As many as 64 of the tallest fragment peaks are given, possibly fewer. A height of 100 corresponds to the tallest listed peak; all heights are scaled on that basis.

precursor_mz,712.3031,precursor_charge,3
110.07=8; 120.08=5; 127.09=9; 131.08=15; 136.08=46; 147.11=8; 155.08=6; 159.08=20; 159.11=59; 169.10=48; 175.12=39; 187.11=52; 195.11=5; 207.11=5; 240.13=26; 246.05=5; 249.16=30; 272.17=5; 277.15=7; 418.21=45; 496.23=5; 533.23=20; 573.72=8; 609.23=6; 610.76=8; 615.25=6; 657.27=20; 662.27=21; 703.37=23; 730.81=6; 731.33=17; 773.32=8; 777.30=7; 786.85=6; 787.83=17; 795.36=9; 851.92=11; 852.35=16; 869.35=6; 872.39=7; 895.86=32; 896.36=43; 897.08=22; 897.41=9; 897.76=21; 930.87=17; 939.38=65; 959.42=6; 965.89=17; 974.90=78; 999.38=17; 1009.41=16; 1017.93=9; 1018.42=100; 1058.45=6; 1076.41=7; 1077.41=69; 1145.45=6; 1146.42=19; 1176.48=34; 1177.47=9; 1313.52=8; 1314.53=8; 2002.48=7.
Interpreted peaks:
175.12: y1 +R
418.21: y3 +QD
533.23: y4 +N[Deamidated]
662.27: y5 +E
777.30: y6 +D
1077.41: y9 +GEN
1176.48: y10 +V
1313.52: y11 +H
657.27: y11^2
730.81: y12^2 +F
787.83: y13^2 +N
852.35: y14^2 +E
895.86: y15^2 +S
939.38: y16^2 +S
974.90: y17^2 +A
1018.42: y18^2 +S
187.11: b2 +VS
959.42: b9
930.87: y16-NH3^2
965.89: y17-H2O^2
1009.41: y18-H2O^2
169.10: b2-H2O
240.13: b3-H2O
159.11: a2
131.08: internal SA-CO
159.08: internal SA
110.07: Imm-H
120.08: Imm-F
896.36: y15^2+i
1314.53: y11+i
Best match: VSASSENFHVGENDEN[Deamidated]QDR [95%]
PTMs: deamidation on N16
Theoretical neutral mass: 2133.8835 Da
Mass error: +1.8 ppm
Backbone bonds with an ion: 15 of 18
Precursor neutral mass: 2133.887 Da
Stretches of unproven order: G11-N13, Q17-D18

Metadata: Taxon: Homo sapiens. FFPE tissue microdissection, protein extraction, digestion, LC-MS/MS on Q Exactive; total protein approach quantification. Digestion was done with trypsin. Acquired with HCD fragmentation.